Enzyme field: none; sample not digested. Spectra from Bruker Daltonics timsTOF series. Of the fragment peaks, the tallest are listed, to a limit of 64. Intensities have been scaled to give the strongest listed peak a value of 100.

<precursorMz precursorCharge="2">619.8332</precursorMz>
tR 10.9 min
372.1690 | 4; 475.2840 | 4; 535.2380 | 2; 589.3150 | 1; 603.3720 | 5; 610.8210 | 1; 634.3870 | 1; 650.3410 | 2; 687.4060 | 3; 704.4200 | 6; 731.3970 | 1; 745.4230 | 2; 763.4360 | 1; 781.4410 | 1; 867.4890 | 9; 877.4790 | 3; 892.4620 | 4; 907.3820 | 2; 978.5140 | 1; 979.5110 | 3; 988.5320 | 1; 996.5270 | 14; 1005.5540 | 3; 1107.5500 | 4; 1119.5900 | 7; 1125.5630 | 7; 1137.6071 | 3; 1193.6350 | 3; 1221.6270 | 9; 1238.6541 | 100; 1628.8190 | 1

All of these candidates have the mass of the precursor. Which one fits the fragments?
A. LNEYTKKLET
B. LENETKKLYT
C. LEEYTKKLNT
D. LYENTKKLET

LEEYTKKLNT, listed as C. b and y ions matched: 3 for A, 3 for B, 11 for C and 3 for D.

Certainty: 99%
Peak assignments:
- 1238.6541: prec
- 996.5270: y8
- 867.4890: y7
- 1119.5900: b9
- 1125.5630: y9
- 704.4200: y6
- 603.3720: y5
- 1107.5500: y9-H2O
- 475.2840: y4
- 892.4620: b7
- 372.1690: b3
- 1005.5540: b8
- 979.5110: y8-NH3
- 687.4060: y6-NH3
- 535.2380: b4
- 988.5320: b8-NH3
- 978.5140: y8-H2O
- 610.8210: prec-H2O++